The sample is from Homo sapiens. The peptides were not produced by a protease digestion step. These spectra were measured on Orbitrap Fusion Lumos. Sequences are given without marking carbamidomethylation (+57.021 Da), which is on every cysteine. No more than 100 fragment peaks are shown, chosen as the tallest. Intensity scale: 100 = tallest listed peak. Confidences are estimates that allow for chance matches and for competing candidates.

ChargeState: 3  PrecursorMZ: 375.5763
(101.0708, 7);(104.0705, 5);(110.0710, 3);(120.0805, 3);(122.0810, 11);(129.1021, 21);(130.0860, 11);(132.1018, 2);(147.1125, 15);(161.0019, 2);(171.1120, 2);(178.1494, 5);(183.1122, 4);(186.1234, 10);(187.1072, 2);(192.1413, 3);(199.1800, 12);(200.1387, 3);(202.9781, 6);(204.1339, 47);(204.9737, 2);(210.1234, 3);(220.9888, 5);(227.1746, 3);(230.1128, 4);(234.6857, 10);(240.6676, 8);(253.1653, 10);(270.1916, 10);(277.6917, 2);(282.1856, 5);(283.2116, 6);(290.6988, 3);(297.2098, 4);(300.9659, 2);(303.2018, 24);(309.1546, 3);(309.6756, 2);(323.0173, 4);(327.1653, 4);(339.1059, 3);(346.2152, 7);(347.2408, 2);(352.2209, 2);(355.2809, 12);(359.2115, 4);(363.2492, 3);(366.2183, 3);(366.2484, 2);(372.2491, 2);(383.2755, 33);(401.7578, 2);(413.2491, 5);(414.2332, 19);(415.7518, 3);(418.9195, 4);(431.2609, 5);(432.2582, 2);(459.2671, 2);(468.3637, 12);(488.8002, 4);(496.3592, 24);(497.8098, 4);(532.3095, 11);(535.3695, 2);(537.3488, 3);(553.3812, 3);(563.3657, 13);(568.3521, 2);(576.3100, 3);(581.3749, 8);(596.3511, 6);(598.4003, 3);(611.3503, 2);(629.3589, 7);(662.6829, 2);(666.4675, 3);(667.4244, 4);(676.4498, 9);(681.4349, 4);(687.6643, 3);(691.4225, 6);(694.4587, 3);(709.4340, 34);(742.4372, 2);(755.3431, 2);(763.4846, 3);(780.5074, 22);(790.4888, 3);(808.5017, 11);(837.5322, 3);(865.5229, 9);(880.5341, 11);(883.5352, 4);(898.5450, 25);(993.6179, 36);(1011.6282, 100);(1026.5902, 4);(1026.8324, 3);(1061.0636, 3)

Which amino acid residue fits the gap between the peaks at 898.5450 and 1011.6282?
Subtraction gives 113.0832, which matches the residue mass of leucine or isoleucine (L/I) (113.0841).

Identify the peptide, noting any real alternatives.
ILRIPTQVGK - 0.99

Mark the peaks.
101.0708: imm(Q) | 129.1021: y1-H2O | 130.0860: y1-NH3 | 147.1125: y1 | 186.1234: y2-H2O | 187.1072: y2-NH3 | 192.1413: b3++ | 199.1800: a2 | 204.1339: y2 | 227.1746: b2 | 230.1128: int TQ | 270.1916: int LR | 297.2098: b5++ | 303.2018: y3 | 309.1546: int PTQ-H2O | 327.1653: int PTQ | 355.2809: a3 | 366.2484: b3-NH3 | 383.2755: b3 | 413.2491: y4-H2O | 414.2332: y4-NH3 | 431.2609: y4 | 468.3637: a4 | 496.3592: b4 | 497.8098: y9-NH3++ | 532.3095: y5 | 611.3503: y6-H2O | 629.3589: y6 | 666.4675: a6 | 676.4498: b6-H2O | 694.4587: b6 | 742.4372: y7 | 880.5341: y8-H2O | 898.5450: y8 | 993.6179: y9-H2O | 1011.6282: y9

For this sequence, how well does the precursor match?
The calculated m/z equals 375.5765; accordingly, the error equals -0.6 ppm.